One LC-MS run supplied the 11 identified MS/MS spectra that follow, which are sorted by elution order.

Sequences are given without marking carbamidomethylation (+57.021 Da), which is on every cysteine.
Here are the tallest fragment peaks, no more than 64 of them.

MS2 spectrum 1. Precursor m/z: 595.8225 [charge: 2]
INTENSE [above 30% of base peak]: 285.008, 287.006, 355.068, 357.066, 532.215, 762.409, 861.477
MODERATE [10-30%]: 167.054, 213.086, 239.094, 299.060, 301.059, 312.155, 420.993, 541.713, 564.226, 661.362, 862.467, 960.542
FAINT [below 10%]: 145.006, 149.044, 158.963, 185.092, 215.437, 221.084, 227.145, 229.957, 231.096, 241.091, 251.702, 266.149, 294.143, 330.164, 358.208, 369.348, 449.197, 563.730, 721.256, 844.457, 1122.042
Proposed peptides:
* ETVVTEQTRK (confidence 90%)
Elemental formula: C49H87N15O19; Protein match: Ribonuclease Y 2 (rny2, Q6ML54); Organism: Bdellovibrio bacteriovorus
Explained peaks: b2-H2O = 213.086, b2 = 231.096, b3-H2O = 312.155, b3 = 330.164, y5 = 661.362, y6 = 762.409, y7-NH3 = 844.457, y7 = 861.477, y8 = 960.542

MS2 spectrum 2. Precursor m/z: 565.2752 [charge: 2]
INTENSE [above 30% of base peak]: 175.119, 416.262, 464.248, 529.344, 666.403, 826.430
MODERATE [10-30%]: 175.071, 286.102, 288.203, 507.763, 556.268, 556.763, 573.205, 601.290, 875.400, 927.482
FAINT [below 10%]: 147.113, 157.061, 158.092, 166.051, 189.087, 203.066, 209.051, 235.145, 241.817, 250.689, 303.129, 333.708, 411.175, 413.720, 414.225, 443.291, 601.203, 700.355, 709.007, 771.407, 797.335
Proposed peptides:
* DSTCHIQIR (confidence 99%)
Elemental formula: C45H76N16O16S; Protein match: FHA domain-containing protein (B9G79_15955, A0A1Z3NBW1); Organism: Bdellovibrio bacteriovorus
Explained peaks: y1-NH3 = 158.092, a2 = 175.071, y1 = 175.119, int(ST) = 189.087, b2 = 203.066, b3-H2O = 286.102, y2 = 288.203, y5²⁺ = 333.708, y6²⁺ = 413.720, y3 = 416.262, y7²⁺ = 464.248, y8²⁺ = 507.763, y4 = 529.344, precursor-H2O²⁺ = 556.268, precursor-NH3²⁺ = 556.763, a5 = 573.205, b5 = 601.203, y5 = 666.403, y6 = 826.430, y7 = 927.482

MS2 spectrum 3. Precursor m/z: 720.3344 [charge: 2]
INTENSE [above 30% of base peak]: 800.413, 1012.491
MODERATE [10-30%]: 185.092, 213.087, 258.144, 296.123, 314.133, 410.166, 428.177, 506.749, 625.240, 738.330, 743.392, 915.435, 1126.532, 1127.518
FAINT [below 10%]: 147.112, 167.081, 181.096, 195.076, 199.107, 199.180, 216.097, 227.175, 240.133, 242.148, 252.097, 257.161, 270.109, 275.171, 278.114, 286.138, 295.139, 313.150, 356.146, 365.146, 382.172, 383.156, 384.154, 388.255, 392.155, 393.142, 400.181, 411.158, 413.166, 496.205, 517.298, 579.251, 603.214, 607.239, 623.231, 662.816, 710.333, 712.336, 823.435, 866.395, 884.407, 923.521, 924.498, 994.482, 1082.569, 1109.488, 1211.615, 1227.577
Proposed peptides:
* DPTNPDGPEEIQK (confidence 99%)
Elemental formula: C60H94N16O25; Protein match: Cyclic nucleotide-binding domain-containing protein (B9G79_04845, A0A1Z3N652); Organism: Bdellovibrio bacteriovorus
Explained peaks: y1 = 147.112, int(PT-H2O) = 181.096, a2 = 185.092, b2-H2O = 195.076, int(PT) = 199.107, b2 = 213.087, int(TN) = 216.097, int(IQ) = 242.148, y2-H2O = 257.161, y2-NH3 = 258.144, int(PDG) = 270.109, y2 = 275.171, a3 = 286.138, int(PTN-H2O) = 295.139, b3-H2O = 296.123, int(PTN) = 313.150, b3 = 314.133, int(PEE) = 356.146, y3 = 388.255, a4 = 400.181, b4-H2O = 410.166, int(GPEE) = 413.166, b4 = 428.177, int(PDGPE) = 496.205, y9²⁺ = 506.749, y4 = 517.298, b6-NH3 = 623.231, int(PDGPEE) = 625.240, y12²⁺ = 662.816, y6 = 743.392, y7 = 800.413, y8 = 915.435, y9-H2O = 994.482, y9 = 1012.491, y10 = 1126.532, y11 = 1227.577

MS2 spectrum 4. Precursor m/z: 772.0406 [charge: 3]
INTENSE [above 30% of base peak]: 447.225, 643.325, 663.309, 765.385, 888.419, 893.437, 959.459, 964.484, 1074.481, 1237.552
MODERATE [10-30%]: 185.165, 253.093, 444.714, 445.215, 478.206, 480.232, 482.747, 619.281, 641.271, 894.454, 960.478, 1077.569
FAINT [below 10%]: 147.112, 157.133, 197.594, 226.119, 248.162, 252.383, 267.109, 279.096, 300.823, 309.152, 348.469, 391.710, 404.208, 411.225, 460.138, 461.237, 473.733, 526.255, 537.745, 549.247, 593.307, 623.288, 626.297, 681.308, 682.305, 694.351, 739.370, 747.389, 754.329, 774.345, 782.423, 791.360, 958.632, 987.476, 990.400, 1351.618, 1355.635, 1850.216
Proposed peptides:
* IVEHNTAQAIYDAPQHDYTK (confidence 99%)
Elemental formula: C102H152N28O34; Protein match: ABC transporter ATP-binding protein (B9G79_12630, A0A1Z3NA97); Organism: Bdellovibrio bacteriovorus
Explained peaks: y1 = 147.112, a2 = 185.165, int(PQ) = 226.119, y2 = 248.162, int(HD) = 253.093, int(EH) = 267.109, int(YD) = 279.096, y3 = 411.225, y7²⁺ = 444.714, y7²⁺ 13C = 445.215, b8²⁺ = 447.225, b9-H2O²⁺ = 473.733, int(PQHD) = 478.206, y8²⁺ = 480.232, b9²⁺ = 482.747, y4 = 526.255, y9²⁺ = 537.745, b5 = 593.307, y10²⁺ = 619.281, int(PQHDY) = 641.271, y5 = 663.309, b6 = 694.351, b7-H2O = 747.389, b7 = 765.385, y6-NH3 = 774.345, y6 = 791.360, y7 = 888.419, b8 = 893.437, y8 = 959.459, b9 = 964.484, y9 = 1074.481, b10 = 1077.569, y10 = 1237.552, b12 = 1355.635

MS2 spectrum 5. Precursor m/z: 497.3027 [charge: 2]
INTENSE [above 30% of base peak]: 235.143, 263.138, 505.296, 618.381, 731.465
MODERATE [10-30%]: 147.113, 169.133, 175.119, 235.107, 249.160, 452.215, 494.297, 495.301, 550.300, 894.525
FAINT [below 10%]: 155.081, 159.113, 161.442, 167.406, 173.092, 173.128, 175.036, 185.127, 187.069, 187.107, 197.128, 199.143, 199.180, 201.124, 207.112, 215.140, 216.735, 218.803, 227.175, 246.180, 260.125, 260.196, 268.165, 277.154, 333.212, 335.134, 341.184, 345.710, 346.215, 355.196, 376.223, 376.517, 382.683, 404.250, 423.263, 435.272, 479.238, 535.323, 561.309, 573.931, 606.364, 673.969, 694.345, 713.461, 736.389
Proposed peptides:
* VYIITASVK (confidence 99%)
Elemental formula: C47H80N10O13; Protein match: Putative haloacid dehalogenase-like hydrolase (Bd0205, Q6MR89); Organism: Bdellovibrio bacteriovorus
Explained peaks: y1 = 147.113, int(TA-H2O) = 155.081, int(SV-CO) = 159.113, int(TA) = 173.092, int(SV) = 187.107, int(IT-H2O) = 197.128, int(II-CO) = 199.180, int(IT) = 215.140, int(II) = 227.175, a2 = 235.143, y2 = 246.180, int(YI-CO) = 249.160, int(TAS) = 260.125, b2 = 263.138, int(YI) = 277.154, y3 = 333.212, b3 = 376.223, y4 = 404.250, y5 = 505.296, y6 = 618.381, y7-H2O = 713.461, y7 = 731.465, y8 = 894.525

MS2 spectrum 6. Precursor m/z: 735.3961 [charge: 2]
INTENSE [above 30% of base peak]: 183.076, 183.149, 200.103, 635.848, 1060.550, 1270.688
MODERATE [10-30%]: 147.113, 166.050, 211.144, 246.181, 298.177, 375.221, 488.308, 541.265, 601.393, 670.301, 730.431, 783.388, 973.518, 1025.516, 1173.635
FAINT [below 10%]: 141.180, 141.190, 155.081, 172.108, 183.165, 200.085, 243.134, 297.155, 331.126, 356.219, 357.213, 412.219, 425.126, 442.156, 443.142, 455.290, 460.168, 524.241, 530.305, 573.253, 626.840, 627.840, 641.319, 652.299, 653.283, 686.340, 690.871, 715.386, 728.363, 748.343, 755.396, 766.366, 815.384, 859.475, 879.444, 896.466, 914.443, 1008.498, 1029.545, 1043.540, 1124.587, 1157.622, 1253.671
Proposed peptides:
* AQPISNEELLEVK (confidence 99%)
Elemental formula: C64H108N16O23
Explained peaks: y1 = 147.113, a2 = 172.108, b2-NH3 = 183.076, int(PI-CO) = 183.149, b2 = 200.103, int(PI) = 211.144, int(EL) = 243.134, y2 = 246.181, b3 = 297.155, int(PIS) = 298.177, int(SNE) = 331.126, int(ELL) = 356.219, y3-H2O = 357.213, y3 = 375.221, int(PISN) = 412.219, int(LLEV) = 455.290, int(SNEE) = 460.168, y4 = 488.308, int(PISNE) = 541.265, y5 = 601.393, y11-H2O²⁺ = 626.840, y11²⁺ = 635.848, int(PISNEE) = 670.301, y12-H2O²⁺ = 690.871, y6 = 730.431, y7 = 859.475, y8 = 973.518, y9 = 1060.550, y10 = 1173.635, y11-NH3 = 1253.671, y11 = 1270.688

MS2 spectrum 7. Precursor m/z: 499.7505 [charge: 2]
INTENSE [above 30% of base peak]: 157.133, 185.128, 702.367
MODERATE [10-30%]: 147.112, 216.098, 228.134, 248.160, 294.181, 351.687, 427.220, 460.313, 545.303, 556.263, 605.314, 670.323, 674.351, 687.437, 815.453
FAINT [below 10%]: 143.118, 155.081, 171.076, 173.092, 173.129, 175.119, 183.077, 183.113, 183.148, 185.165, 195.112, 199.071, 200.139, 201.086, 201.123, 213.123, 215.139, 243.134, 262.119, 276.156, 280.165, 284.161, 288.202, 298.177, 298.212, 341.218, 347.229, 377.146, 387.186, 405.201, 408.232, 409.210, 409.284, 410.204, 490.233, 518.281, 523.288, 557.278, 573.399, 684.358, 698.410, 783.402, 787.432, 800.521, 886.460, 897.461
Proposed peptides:
* TNINFDFK (confidence 90%)
Elemental formula: C46H67N11O14
Explained peaks: y1 = 147.112, b2-NH3 = 199.071, b2 = 216.098, y2 = 294.181, y3 = 409.210, y5 = 670.323, y6 = 783.402
Probable co-eluting peptide: ALLPSLEEK [z=2] - b2 = 185.128, y2 = 276.156, b3 = 298.212, y3 = 405.201, y4 = 518.281, y5 = 605.314, y6 = 702.367, y7 = 815.453

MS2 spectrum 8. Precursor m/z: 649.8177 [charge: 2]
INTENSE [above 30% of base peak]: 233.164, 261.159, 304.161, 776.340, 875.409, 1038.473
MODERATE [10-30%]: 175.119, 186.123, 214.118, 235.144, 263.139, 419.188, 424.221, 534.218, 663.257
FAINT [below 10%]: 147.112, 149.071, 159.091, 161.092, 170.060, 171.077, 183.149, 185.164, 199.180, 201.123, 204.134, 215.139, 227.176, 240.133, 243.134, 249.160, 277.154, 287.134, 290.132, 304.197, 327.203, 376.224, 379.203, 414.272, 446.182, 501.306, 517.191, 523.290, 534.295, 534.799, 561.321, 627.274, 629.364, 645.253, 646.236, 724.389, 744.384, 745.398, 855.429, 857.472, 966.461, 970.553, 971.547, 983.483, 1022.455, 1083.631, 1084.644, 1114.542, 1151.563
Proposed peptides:
* FIYVLEDDER (confidence 99%)
Elemental formula: C59H87N13O20
Explained peaks: y1 = 175.119, int(LE-CO) = 215.139, a2 = 233.164, int(YV-CO) = 235.144, int(LE) = 243.134, int(IY-CO) = 249.160, b2 = 261.159, int(YV) = 263.139, int(IY) = 277.154, y2-NH3 = 287.134, y2 = 304.161, int(IYV) = 376.224, y3 = 419.188, b3 = 424.221, y4-NH3 = 517.191, b4 = 523.290, y4 = 534.218, y5-H2O = 645.253, y5-NH3 = 646.236, y5 = 663.257, y6 = 776.340, y7 = 875.409, y8 = 1038.473, y9 = 1151.563
Probable co-eluting peptide: NVLLIDQSPIGK [z=2] - y1 = 147.112, y2 = 204.134, b2 = 214.118, b3 = 327.203, y4 = 414.272, y6 = 629.364, y7 = 744.384, y8 = 857.472, y9 = 970.553

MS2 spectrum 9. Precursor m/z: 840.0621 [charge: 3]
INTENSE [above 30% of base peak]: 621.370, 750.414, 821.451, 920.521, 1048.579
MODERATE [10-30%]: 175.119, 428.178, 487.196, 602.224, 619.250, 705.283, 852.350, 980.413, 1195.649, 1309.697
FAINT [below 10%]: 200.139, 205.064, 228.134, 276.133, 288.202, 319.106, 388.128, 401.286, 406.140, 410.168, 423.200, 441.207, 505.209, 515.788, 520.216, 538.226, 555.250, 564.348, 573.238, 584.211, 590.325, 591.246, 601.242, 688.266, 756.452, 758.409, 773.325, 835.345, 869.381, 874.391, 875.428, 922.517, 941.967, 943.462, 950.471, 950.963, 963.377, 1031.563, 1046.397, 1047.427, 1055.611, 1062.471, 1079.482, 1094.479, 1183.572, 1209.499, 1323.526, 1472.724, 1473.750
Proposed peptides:
* M(ox)GGGSVNPGTGDYNFQVAEGYIIR (confidence 99%)
Elemental formula: C109H164N30O37S; Protein match: Zn-dependent protease (B9G79_13770, A0A1Z3NAS2); Organism: Bdellovibrio bacteriovorus
Explained peaks: y1 = 175.119, int(QV-CO) = 200.139, b2 = 205.064, int(QV) = 228.134, int(FQ) = 276.133, y2 = 288.202, b4 = 319.106, b5-H2O = 388.128, y3 = 401.286, b5 = 406.140, int(PGTGD) = 428.178, b6-CH4SO = 441.207, b6-H2O = 487.196, b6 = 505.209, y9-H2O²⁺ = 515.788, b7-CH4SO = 555.250, y4 = 564.348, b7-H2O = 601.242, b7-NH3 = 602.224, b7 = 619.250, y5 = 621.370, y6 = 750.414, b9 = 773.325, y7 = 821.451, y8 = 920.521, y17²⁺ = 950.471, y9 = 1048.579, y10 = 1195.649, y11 = 1309.697, b14 = 1323.526

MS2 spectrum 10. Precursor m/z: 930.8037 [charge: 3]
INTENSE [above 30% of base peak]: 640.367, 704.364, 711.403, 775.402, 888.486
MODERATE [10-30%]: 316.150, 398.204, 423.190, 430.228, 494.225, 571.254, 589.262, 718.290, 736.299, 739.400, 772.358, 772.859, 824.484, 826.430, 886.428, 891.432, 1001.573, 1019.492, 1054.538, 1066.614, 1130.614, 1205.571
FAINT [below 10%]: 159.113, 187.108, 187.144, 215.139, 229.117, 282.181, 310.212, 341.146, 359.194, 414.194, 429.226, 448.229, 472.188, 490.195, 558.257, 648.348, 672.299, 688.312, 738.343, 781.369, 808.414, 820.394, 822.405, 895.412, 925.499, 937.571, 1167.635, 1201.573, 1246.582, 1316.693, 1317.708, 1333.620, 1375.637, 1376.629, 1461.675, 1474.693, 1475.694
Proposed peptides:
* AGTEMVM(ox)PGDKIEVSVELIAPIAM(ox)EK (confidence 99%)
Elemental formula: C120H204N28O41S3; Protein match: Elongation factor Tu (tuf, Q6MJ00); Organism: Bdellovibrio bacteriovorus
Explained peaks: int(VS-CO) = 159.113, int(VS) = 187.108, int(EV) = 229.117, int(IAP) = 282.181, int(EVS) = 316.150, b4-H2O = 341.146, y3-CH4SO = 359.194, int(PGDK) = 398.204, y3 = 423.190, y4-CH4SO = 430.228, b5-H2O = 472.188, b5 = 490.195, y4 = 494.225, int(PIAM(ox)E) = 558.257, b6-H2O = 571.254, b6 = 589.262, y6-CH4SO = 640.367, b7-CH4SO = 672.299, b13²⁺ = 688.312, y6 = 704.364, y7-CH4SO = 711.403, b7-H2O = 718.290, b7 = 736.299, b15-H2O²⁺ = 772.358, b15-NH3²⁺ = 772.859, y7 = 775.402, b15²⁺ = 781.369, y8-CH4SO = 824.484, b17-H2O²⁺ = 886.428, y8 = 888.486, b17²⁺ = 895.412, y9-CH4SO = 937.571, y9 = 1001.573, y10-CH4SO = 1066.614, y10 = 1130.614, b12 = 1246.582, y12 = 1316.693, y12 13C = 1317.708, b13 = 1375.637, b13 13C = 1376.629, b14 = 1474.693, b14 13C = 1475.694

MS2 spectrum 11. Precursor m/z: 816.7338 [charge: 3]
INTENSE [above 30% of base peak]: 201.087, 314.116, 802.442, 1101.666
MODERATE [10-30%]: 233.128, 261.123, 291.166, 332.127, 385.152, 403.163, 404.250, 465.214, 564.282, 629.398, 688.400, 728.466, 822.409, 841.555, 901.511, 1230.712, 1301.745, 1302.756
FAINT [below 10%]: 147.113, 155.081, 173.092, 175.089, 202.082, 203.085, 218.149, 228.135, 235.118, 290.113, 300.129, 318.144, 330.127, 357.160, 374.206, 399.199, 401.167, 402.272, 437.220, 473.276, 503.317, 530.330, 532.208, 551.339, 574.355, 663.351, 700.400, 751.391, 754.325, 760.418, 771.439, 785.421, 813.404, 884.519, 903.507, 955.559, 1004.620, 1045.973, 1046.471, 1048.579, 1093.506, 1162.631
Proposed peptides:
* GSYPYGFVVNSDNFVNNAVLGSK (confidence 90%)
Elemental formula: C111H162N28O35; Protein match: DUF1585 domain-containing protein (Bd2532, Q6MK78); Organism: Bdellovibrio bacteriovorus
Explained peaks: y1 = 147.113, b3-H2O = 290.113, y3 = 291.166, int(NNA) = 300.129, int(PYG) = 318.144, int(VNNA) = 399.199, y4 = 404.250, int(PYGF) = 465.214, y5 = 503.317, int(PYGFV) = 564.282, y6 = 574.355, int(PYGFVV) = 663.351, y7 = 688.400, b7-H2O = 754.325, y8-NH3 = 785.421, y8 = 802.442, y9 = 901.511, y10 = 1048.579, y11 = 1162.631

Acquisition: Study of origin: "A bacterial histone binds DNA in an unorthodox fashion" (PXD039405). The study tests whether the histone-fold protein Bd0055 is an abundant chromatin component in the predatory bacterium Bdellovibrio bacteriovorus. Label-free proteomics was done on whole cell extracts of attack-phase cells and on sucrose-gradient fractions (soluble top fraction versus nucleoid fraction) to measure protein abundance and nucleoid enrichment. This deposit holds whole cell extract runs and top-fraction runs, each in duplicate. Experimental condition: organism: Bdellovibrio bacteriovorus; material: cells; extract: whole cell extract; method: Q Exactive, HCD, 120 min gradient. The digesting enzyme was trypsin. For these spectra the fragmentation method was HCD.